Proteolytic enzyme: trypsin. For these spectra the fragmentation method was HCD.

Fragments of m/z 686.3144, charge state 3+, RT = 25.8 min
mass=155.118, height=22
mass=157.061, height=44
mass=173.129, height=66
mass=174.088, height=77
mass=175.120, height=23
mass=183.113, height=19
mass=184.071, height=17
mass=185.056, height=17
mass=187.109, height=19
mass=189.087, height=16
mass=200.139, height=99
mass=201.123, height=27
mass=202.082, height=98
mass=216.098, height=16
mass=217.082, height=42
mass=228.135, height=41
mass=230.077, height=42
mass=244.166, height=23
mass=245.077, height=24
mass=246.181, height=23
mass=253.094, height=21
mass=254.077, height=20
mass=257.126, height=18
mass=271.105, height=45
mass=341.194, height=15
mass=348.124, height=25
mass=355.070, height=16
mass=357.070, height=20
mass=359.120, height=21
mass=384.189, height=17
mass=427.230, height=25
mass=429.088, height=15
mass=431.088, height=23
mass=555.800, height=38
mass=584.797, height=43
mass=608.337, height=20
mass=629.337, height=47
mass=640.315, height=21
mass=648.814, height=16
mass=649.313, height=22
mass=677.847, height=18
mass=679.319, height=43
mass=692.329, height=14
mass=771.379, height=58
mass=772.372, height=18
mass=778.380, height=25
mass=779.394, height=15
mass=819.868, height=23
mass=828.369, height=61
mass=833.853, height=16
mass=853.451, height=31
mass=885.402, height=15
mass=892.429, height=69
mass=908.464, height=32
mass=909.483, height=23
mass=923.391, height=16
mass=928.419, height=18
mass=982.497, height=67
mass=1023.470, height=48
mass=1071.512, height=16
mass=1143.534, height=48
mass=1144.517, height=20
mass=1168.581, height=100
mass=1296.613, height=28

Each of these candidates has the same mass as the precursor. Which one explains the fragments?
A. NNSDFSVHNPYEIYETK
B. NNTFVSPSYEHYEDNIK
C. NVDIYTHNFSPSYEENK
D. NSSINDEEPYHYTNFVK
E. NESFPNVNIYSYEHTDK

D.

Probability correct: 0.99
Assigned peaks:
246.181	y2+
608.337	y5+
908.464	y7+
1071.512	y8+
1168.581	y9+
584.797	y9++
649.313	y10++
828.369	y13++
928.419	y15++
202.082	b2+
640.315	y10-H2O++
819.868	y13-NH3++
184.071	b2-H2O+
185.056	b2-NH3+
271.105	b3-H2O+
384.189	b4-H2O+
174.088	a2+
359.120	internal NDE